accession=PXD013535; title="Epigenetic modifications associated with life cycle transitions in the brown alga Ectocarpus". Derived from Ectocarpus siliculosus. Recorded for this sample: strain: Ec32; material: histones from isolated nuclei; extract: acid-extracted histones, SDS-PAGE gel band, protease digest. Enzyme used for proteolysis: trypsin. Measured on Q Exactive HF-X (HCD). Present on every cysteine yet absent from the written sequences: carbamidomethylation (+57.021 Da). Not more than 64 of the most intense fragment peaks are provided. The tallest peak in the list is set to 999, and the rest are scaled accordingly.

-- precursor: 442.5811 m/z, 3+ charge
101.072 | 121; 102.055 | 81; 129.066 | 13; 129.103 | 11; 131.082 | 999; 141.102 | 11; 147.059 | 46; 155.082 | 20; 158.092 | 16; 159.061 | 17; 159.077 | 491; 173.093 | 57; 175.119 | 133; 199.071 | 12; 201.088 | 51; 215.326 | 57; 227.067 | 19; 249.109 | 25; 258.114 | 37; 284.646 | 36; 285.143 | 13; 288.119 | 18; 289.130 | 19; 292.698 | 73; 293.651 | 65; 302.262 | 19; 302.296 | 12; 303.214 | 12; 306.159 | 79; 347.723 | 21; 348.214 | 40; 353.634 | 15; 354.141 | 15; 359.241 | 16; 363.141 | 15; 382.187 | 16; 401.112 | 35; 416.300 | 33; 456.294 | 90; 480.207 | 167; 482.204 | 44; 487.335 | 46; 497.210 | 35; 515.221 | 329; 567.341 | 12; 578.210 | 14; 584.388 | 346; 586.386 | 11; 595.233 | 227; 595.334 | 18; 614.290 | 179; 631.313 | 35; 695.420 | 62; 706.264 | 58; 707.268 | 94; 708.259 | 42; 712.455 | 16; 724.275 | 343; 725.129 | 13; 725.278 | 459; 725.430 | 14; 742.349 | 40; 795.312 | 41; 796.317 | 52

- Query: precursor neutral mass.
  From (m/z − 1.00728) × 3 we get 1324.721 Da.

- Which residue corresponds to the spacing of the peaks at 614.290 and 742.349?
  It works out to 128.059, which fits glutamine (Q) (residue mass 128.059).

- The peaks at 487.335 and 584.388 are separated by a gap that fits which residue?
  The observed gap, 97.053, agrees with the residue mass of proline (P), 97.053.

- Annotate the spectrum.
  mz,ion
303.214,y2
416.300,y3
487.335,y4
584.388,y5
292.698,y5++
515.221,b4
258.114,b4++
614.290,b5
742.349,b6
129.103,y1-H2O
695.420,y6-NH3
348.214,y6-NH3++
382.187,b3-H2O
497.210,b4-H2O
249.109,b4-H2O++
102.055,a1
101.072,immonium Q

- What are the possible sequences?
  #1 ERNDVQPALRK [0.99]

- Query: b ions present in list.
  b4, b5 and b6.

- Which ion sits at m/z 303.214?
  m/z 303.214 = y2; the last 2 residues (RK), charge 1+.

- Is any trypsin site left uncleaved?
  2 in total, after R2 and R10.